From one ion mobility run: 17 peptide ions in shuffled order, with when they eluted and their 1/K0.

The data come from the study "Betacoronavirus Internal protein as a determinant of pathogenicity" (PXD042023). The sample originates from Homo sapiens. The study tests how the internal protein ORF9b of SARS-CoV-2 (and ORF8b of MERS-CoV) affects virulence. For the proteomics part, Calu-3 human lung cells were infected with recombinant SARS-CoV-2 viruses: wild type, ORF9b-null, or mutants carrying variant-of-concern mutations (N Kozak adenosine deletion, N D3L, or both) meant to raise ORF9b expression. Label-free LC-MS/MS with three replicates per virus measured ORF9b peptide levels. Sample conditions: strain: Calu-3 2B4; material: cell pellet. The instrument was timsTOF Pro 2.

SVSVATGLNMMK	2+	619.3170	34.9	0.949
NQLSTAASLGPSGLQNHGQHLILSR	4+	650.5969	34.4	0.936
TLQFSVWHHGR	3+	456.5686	24.5	0.757
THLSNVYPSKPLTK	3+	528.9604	17.6	0.809
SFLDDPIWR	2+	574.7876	45.0	0.888
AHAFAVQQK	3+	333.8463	8.2	0.683
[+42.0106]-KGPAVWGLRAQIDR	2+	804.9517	37.3	1.103
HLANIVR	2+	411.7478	12.4	0.788
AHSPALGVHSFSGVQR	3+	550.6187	20.7	0.872
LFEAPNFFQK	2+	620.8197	42.7	0.927
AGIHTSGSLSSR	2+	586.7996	10.6	0.895
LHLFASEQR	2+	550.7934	20.8	0.876
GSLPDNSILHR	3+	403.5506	38.7	0.741
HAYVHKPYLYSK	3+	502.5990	12.2	0.816
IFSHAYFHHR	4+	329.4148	12.0	0.700
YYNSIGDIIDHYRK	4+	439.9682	36.1	0.753
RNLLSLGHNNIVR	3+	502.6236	24.6	0.828